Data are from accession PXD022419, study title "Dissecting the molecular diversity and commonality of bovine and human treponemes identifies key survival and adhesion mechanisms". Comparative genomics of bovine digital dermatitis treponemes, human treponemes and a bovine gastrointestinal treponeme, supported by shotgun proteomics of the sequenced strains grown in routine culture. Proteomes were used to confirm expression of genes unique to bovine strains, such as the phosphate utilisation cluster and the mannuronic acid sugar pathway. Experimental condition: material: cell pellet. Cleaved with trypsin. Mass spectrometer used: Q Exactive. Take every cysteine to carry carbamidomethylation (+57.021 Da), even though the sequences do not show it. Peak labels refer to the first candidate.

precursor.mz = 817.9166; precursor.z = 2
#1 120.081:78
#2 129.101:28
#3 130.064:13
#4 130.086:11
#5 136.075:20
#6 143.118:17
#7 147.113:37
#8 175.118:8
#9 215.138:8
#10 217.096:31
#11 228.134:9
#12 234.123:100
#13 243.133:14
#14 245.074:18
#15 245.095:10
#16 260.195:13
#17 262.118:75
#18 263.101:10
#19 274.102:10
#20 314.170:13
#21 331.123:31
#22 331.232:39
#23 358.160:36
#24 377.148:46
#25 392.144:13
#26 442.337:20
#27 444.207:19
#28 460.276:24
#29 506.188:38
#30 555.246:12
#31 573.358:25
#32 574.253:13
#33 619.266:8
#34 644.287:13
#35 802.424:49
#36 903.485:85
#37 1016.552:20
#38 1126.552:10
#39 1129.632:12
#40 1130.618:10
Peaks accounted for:
ion	m/z
y1 +K	147.113
y2 +L	260.195
y3 +A	331.232
y4 +E	460.276
y5 +I	573.358
y8 +GGD	802.424
y9 +T	903.485
y10 +I	1016.552
y11 +L	1129.632
b2 +NF	262.118
b3 +D	377.148
b4 +E	506.188
b5 +L	619.266
y1-H2O	129.101
y1-NH3	130.086
b2-NH3	245.095
a2	234.123
int. IT	215.138
int. EL	243.133
int. DE	245.074
int. FD	263.101
int. IEA	314.170
int. TGGD	331.123
int. DEL	358.160
int. FDE	392.144
imm. F	120.081
Peptide call: NFDELITGGDIEALK
Probability correct: 0.99
PTMs: none
Formula: C72H115N17O26
Theoretical neutral mass: 1633.8199 Da
Intensity explained: 80%
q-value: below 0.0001
From protein: Ankyrin repeat protein (HMPREF9195_01751, A0AA87NRF4)
Position in protein: 11-25
Residues whose order the peaks leave open: N1-F2, G8-D10